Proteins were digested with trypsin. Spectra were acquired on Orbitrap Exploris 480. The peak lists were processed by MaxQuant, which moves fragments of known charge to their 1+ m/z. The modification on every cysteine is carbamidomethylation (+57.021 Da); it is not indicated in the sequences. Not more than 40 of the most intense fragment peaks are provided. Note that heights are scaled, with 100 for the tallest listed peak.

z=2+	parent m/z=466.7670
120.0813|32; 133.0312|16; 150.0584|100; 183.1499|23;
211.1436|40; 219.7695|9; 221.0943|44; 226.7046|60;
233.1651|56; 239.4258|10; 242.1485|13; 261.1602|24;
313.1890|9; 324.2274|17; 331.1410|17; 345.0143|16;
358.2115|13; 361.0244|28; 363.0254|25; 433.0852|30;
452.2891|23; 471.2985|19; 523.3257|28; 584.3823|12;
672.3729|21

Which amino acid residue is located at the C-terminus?
Residue: methionine (M).

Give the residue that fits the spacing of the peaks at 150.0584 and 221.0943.
The spacing of 71.0359 matches alanine (A), whose residue mass is 71.0371.

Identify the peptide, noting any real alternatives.
LFPLIQAM - 99%

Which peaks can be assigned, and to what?
y1+: 150.06
a2+: 233.17
y2+: 221.09
internal-PL: 211.14
immonium F: 120.08
internal-PLIQA: 523.33
b2+: 261.16
internal-PLIQ: 452.29
internal-PL-CO: 183.15
y6+: 672.37
b4+: 471.30
y3-H2O+: 331.14
internal-PLI: 324.23
b3+: 358.21
internal-IQ: 242.15
b5+: 584.38
internal-IQA: 313.19

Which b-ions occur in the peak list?
b2, b3, b4 and b5.

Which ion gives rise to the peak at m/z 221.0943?
m/z 221.0943 corresponds to y2+, i.e. the last 2 residues (AM), charge 1+.